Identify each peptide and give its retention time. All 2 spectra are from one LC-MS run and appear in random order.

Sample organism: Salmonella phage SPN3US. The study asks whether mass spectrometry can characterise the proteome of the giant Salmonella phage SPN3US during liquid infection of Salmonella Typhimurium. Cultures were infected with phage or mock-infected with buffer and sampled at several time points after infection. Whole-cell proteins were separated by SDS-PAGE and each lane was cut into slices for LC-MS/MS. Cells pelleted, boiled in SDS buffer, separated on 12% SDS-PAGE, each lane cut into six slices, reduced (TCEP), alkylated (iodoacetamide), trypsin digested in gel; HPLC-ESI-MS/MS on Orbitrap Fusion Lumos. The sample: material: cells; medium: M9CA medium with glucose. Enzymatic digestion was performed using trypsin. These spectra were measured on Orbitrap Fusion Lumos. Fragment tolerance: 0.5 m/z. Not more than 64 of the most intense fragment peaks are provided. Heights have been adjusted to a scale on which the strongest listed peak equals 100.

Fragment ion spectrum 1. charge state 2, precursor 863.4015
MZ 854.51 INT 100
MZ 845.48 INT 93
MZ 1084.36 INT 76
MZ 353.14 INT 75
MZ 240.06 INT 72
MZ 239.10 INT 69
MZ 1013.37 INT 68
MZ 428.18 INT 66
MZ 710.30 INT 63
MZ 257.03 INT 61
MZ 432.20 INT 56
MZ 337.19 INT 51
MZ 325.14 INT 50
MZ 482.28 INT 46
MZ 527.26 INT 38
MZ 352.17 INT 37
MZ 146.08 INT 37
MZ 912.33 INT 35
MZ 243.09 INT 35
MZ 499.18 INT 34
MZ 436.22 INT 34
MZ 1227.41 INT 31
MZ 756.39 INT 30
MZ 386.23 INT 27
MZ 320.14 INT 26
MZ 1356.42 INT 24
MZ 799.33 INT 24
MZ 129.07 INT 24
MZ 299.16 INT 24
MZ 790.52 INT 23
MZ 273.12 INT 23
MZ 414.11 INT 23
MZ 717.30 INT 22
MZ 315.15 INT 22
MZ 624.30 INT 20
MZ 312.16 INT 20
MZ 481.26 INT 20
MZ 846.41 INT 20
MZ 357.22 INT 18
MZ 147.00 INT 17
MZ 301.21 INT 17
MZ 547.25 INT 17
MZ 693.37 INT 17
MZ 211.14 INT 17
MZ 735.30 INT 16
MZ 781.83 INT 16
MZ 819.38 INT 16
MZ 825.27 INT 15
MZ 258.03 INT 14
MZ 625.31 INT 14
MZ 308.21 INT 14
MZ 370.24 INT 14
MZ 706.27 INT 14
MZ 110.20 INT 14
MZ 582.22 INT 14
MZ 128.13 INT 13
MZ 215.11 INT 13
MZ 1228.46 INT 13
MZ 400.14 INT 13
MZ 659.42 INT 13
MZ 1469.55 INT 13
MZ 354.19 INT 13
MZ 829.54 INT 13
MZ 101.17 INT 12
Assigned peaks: 147.00 is y1 +K, 432.20 is y3 +RE, 547.25 is y4 +D, 710.30 is y5 +Y, 825.27 is y6 +D, 912.33 is y7 +S, 1013.37 is y8 +T, 1084.36 is y9 +A, 1227.41 is y10 +E[+14.0157], 1356.42 is y11 +E, 1469.55 is y12 +I, 735.30 is y12(2+), 799.33 is y13(2+) +Q, 257.03 is b2 +QQ, 370.24 is b3 +I, 499.18 is b4 +E, 129.07 is y1-H2O, 414.11 is y3-H2O, 239.10 is b2-H2O, 240.06 is b2-NH3, 352.17 is b3-H2O, 353.14 is b3-NH3, 481.26 is b4-H2O, 624.30 is b5-H2O, 790.52 is b13(2+) or y13-H2O(2+), 854.51 is precursor-H2O(2+), 354.19 is b3-NH3 iso1, 1228.46 is y10 iso1
What it could be:
- QQIEE[+14.0157]ATSDYDREK 0.90
Recorded at 39.5 min

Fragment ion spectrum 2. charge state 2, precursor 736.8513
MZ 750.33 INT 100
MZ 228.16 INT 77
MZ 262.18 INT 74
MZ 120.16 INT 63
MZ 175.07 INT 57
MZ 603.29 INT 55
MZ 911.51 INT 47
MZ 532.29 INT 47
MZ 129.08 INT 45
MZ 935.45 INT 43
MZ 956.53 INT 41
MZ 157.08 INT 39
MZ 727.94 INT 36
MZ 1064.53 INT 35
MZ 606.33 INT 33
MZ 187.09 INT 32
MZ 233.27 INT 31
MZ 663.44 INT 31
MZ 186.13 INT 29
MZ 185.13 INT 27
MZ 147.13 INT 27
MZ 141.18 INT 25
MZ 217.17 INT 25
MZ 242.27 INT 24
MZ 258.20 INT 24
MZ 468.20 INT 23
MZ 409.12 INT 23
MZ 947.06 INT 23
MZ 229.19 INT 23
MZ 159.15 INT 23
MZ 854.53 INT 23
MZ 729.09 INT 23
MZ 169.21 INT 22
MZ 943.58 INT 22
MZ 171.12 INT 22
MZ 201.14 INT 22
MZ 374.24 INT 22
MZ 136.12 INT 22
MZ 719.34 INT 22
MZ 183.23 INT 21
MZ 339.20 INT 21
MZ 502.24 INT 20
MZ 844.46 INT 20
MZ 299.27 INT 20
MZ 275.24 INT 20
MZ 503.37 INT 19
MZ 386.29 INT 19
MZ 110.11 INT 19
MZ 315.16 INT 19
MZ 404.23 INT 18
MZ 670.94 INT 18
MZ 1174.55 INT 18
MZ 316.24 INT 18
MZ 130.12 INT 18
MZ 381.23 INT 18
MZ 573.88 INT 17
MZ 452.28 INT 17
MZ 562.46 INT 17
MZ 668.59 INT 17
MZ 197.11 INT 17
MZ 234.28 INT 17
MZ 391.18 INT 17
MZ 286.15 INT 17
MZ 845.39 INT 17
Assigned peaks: 175.07 is y1 +R, 404.23 is y3 +ND, 532.29 is y5 +GA, 603.29 is y6 +A, 750.33 is y7 +F, 935.45 is y8 +K[+57.0215], 468.20 is y8(2+), 1064.53 is y9 +E, 606.33 is y10(2+) +F, 663.44 is y11(2+) +N, 262.18 is b2 +FN, 409.12 is b3 +F, 157.08 is y1-H2O, 391.18 is b3-H2O, 381.23 is a3, 727.94 is precursor-H2O(2+)
What it could be:
- FNFEK[+57.0215]FAGANDR 0.90
Recorded at 63.1 min